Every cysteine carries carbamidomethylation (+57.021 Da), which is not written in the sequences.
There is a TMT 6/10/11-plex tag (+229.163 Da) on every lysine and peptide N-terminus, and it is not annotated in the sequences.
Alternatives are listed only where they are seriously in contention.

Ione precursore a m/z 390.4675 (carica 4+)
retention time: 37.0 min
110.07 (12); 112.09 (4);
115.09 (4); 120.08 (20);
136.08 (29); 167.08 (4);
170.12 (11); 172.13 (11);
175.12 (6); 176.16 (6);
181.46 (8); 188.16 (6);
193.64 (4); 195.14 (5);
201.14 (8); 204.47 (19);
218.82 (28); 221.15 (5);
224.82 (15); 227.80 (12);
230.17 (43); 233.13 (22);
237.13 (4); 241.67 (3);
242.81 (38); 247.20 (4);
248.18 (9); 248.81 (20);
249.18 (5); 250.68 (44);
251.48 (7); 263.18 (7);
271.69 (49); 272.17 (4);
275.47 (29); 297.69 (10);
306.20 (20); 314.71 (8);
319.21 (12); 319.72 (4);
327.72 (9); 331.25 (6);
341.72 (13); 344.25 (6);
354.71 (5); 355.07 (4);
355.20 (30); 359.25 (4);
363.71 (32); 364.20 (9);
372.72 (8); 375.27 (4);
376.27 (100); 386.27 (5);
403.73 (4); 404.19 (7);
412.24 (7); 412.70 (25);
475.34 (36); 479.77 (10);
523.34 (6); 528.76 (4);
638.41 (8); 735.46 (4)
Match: RRS(+79.97)DPYVK (0.99)
Theoretical neutral mass: 1557.8434 Da
Matched intensity: 47%
Bond coverage: 7 of 7
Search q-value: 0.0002
Species: Homo sapiens
Measured neutral mass: 1557.841 Da
Residues whose order the peaks leave open: none
Marked peaks: 112.09 immonium R-NH3, 136.08 immonium Y, 181.46 b2³⁺, 193.64 b1²⁺, 230.17 tag ion, 237.13 b3³⁺, 263.18 b2-NH3²⁺, 271.69 b2²⁺, 275.47 b4³⁺, 306.20 b3-H3PO4²⁺, 359.25 y1-NH3, 363.71 b4-H3PO4²⁺, 376.27 y1, 386.27 b1, 404.19 b4-NH3²⁺, 412.24 b5-H3PO4²⁺, 412.70 b4²⁺, 475.34 y2, 638.41 y3, 735.46 y4

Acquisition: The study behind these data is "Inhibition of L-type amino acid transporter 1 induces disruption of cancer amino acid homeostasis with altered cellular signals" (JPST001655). Sample origin: Homo sapiens. Tryptic phosphopeptides enriched by Fe(III)-IMAC, TMT 10-plex labeled, mixed, high pH C18 fractionated; nano LC-MS/MS on Q Exactive, MS2-based TMT quantitation. Sample conditions: material: biliary tract cancer cells; strain: KKU-213; time: 30 min; extract: Fe(III)-IMAC phosphopeptide enrichment. The proteins had been digested by trypsin. Instrument | Q Exactive.